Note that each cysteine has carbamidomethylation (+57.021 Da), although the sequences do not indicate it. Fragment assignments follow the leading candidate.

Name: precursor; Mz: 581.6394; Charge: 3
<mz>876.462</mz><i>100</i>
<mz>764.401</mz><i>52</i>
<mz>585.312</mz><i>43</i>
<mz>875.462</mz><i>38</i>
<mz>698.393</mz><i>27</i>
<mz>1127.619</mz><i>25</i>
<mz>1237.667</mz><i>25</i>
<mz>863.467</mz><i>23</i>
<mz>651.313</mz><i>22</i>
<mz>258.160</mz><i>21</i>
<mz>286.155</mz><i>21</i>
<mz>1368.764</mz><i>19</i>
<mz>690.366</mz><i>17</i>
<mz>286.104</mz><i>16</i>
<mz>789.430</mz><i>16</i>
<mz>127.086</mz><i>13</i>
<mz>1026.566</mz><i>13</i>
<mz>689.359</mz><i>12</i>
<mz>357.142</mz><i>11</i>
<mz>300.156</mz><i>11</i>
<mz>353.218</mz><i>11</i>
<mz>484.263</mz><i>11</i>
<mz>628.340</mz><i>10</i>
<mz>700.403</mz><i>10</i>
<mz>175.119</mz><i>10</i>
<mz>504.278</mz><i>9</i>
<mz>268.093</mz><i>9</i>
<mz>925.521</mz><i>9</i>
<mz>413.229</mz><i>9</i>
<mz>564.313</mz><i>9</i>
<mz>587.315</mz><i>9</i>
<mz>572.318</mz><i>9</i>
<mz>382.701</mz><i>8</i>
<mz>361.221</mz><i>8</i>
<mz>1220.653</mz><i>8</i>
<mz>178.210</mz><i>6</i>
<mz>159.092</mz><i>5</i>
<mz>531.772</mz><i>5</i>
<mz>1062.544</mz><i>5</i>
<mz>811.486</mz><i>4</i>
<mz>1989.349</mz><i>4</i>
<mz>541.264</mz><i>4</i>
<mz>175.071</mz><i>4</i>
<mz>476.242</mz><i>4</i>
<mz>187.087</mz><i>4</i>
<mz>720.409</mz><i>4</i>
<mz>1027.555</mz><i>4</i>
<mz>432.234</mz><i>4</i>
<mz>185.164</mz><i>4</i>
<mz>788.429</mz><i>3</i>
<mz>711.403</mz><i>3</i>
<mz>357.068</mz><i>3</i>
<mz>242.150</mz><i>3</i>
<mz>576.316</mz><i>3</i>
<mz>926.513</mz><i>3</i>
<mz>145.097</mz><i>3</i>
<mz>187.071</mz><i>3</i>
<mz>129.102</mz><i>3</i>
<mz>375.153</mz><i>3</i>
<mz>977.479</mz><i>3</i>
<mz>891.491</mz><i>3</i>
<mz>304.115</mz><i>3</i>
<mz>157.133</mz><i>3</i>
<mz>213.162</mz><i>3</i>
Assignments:
ion	m/z
y1 +R	175.119
y3 +TH	413.229
y4 +A	484.263
y5 +T	585.312
y6 +L	698.393
y7 +L	811.486
y8 +N	925.521
y9 +T	1026.566
y10 +T	1127.619
y10^2	564.313
y11^2 +Q	628.340
y12 +L	1368.764
y13^2 +A	720.409
b3 +DST	304.115
b4 +A	375.153
y11-H2O	1237.667
y13-H2O^2	711.403
b3-H2O	286.104
b4-H2O	357.142
a2	175.071
Possible sequences:
1) DSTALQTTNLLTATHR | very strong
Modified residues: none; Formula: C72H123N23O27; Calculated monoisotopic mass: 1741.8959 Da; Error: +0.3 ppm; Share of listed intensity explained: 34%; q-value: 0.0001; Order taken from the database: D1-T3, T14-H15

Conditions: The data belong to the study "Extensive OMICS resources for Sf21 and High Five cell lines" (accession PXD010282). Species listed for the study: Spodoptera frugiperda and Trichoplusia ni. Recorded for this sample: strain: High Five; material: cells; extract: tryptic peptides, high pH reversed-phase prefractionated; method: MaxQuant Andromeda peak list, HCD FTMS. Peptides were generated by digestion with trypsin. The software merged each recognised isotope cluster into one peak at charge 1.